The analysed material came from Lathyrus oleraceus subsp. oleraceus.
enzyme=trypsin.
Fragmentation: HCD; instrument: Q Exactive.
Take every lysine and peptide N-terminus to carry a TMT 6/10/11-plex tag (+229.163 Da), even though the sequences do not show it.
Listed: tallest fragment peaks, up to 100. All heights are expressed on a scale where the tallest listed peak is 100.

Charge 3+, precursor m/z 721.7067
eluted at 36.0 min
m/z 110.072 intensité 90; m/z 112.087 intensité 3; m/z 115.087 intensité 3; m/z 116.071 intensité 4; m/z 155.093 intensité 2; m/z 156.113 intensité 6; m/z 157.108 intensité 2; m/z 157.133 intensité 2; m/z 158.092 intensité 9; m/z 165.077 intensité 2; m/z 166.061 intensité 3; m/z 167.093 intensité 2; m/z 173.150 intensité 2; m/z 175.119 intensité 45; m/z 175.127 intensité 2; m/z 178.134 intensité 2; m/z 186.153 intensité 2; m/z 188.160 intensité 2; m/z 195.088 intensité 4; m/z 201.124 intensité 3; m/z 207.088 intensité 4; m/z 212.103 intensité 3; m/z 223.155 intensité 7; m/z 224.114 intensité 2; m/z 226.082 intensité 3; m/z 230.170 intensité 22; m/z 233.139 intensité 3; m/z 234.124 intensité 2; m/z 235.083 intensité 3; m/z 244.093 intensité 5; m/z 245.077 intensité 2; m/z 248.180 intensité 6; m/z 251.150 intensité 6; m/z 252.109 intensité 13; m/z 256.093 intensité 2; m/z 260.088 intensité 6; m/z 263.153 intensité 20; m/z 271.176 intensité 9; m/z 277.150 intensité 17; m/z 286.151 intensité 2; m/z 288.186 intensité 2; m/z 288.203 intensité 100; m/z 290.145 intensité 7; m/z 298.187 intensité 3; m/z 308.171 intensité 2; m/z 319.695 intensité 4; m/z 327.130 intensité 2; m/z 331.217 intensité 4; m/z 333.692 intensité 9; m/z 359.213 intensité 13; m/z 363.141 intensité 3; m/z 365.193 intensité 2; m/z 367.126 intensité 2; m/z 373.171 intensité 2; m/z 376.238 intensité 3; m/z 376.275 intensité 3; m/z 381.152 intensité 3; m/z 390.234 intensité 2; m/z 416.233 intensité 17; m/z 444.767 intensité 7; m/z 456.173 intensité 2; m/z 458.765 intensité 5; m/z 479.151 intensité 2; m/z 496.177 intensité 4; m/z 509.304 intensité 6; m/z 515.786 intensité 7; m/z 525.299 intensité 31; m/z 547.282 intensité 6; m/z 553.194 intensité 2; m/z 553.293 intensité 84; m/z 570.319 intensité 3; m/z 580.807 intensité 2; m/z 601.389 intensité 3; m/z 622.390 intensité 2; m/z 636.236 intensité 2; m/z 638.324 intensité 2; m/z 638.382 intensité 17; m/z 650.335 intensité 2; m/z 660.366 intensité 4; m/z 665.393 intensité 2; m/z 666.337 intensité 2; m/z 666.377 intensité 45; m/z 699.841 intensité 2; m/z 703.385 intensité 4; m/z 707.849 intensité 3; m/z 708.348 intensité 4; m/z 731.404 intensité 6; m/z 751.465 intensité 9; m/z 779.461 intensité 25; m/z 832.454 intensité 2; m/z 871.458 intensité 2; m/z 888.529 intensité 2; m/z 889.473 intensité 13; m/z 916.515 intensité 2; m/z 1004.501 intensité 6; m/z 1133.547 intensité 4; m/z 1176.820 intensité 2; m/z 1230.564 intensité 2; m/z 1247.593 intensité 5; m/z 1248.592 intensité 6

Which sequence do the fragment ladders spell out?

From precursor m/z 721.7067 and charge 3+, the neutral mass comes to 2162.098 Da.

Start at 19.018 (water plus a proton) and follow the y series from the C-terminus:
y1 175.119: +156.101 = R
y2 288.203: +113.084 = L/I
y? 547.282: +259.079 = a gap of unknown composition
y? 660.366: +113.084 = L/I
y? 731.404: +71.038 = A
y? 832.454: +101.050 = T
y? 889.473: +57.019 = G
y? 1004.501: +115.028 = D
y? 1133.547: +129.046 = E
y? 1247.593: +114.046 = N
Step from the final y ion to the whole peptide (MH+): 915.51 = a gap of unknown composition

From the N-terminus, the b series, with one proton (1.007) as its origin:
b1 359.213: +358.206 = E with the terminal +229.16
b2 416.233: +57.020 = G
b3 553.293: +137.060 = H
b4 666.377: +113.084 = L/I
b5 779.461: +113.084 = L/I
b6 916.515: +137.054 = H

Together the steps give EGHLLHNEDGTAL[259.079 Da]LR, with each open stretch written as its mass. Each L may be isoleucine.

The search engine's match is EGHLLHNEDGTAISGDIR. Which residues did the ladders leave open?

259.079 = SGD (calculated 259.080)
Peptide mass: 2162.092 Da (calculated).

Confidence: 99%
Fragment matches: y1 (175.119), y2 (288.203), y5 (547.282), y6 (660.366), y7 (731.404), y8 (832.454), y9 (889.473), y10 (1004.501), y11 (1133.547), y12 (1247.593), b1 (359.213), b2 (416.233), b3 (553.293), b3^2 (277.150), b4 (666.377), b4^2 (333.692), b5 (779.461), b5^2 (390.234), b6 (916.515), b6^2 (458.765), b7^2 (515.786), b10^2 (666.337), y1-18 (157.108), y1-17 (158.092), y2-17 (271.176), y9-18 (871.458), y12-17 (1230.564), b11-18^2 (707.849), b11-17^2 (708.348), a1 (331.217), a3 (525.299), a4 (638.382), a5 (751.465), a6 (888.529), int(GH-28) (167.093), int(GH) (195.088), int(IS) (201.124), int(HL-28) (223.155), int(HN-28) (224.114), int(NE-18) (226.082), int(NE) (244.093), int(ED) (245.077), int(HL) (251.150), int(HN) (252.109), int(SGD) (260.088), int(GHL) (308.171), int(HNE-18) (363.141), int(LHN) (365.193), int(ISGD) (373.171), int(HNE) (381.152), int(HNED) (496.177), immonium H (110.072), immonium R-17 (112.087), intact tag (230.170), y12 isotope (1248.592)